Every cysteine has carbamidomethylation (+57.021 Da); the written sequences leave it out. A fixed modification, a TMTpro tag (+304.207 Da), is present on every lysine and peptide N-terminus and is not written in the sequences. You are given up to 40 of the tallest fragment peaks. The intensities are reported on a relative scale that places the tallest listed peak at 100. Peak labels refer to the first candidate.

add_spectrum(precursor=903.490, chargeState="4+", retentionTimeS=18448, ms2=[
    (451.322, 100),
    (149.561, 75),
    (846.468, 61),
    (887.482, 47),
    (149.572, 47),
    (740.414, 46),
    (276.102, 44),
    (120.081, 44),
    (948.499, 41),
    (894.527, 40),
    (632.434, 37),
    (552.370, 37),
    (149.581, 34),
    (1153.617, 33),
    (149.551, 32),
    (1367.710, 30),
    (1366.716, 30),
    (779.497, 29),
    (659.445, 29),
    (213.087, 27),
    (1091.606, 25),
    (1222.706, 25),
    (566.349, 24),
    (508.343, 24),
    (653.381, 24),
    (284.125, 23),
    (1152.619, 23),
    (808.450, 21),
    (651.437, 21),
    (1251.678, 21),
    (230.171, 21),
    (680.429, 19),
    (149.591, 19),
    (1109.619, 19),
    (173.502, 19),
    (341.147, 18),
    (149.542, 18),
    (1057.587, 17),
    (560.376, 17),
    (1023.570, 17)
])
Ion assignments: y1 at 451.32; y2 at 508.34; y5 at 808.45; y14^2 at 846.47; y22^2 at 1251.68; b3 at 560.38; b4 at 659.45; b8 at 1109.62; b9 at 1222.71; y15-NH3^2 at 887.48; y24-H2O^2 at 1366.72; b8-H2O at 1091.61; imm F at 120.08
Sequences that fit:
- AALVSDFTLPEEGVSVVVPESSTALGQDGK 0.90
Explained intensity: 36% | Bonds covered: 8 of 29 | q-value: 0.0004 | Species: Mus musculus | Measured neutral mass: 3609.931 Da

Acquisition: In terms of species, the sample is from Mus musculus. The peptides result from digestion with trypsin. The spectra come from Orbitrap Fusion, and fragmentation was by HCD.